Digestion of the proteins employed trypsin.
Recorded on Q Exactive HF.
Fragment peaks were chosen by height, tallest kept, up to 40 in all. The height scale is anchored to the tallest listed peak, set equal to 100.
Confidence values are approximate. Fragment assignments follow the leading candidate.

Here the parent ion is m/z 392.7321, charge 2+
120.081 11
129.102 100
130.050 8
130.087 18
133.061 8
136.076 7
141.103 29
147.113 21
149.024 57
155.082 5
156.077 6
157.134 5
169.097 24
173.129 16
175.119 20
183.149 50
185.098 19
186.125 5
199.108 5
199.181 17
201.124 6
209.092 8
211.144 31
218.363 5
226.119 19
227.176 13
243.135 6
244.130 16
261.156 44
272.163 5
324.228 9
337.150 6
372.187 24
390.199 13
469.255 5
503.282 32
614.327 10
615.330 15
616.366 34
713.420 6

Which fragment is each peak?
| m/z | ion |
|---|---|
| 147.113 | y1 |
| 261.156 | y2 |
| 390.199 | y3 |
| 503.282 | y4 |
| 616.366 | y5 |
| 713.420 | y6 |
| 169.097 | b2 |
| 129.102 | y1-H2O |
| 130.087 | y1-NH3 |
| 244.130 | y2-NH3 |
| 372.187 | y3-H2O |
| 141.103 | a2 |
| 324.228 | internal PLL |

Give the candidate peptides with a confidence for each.
1. APLLENK	99%

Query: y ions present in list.
y1, y2, y3, y4, y5 and y6.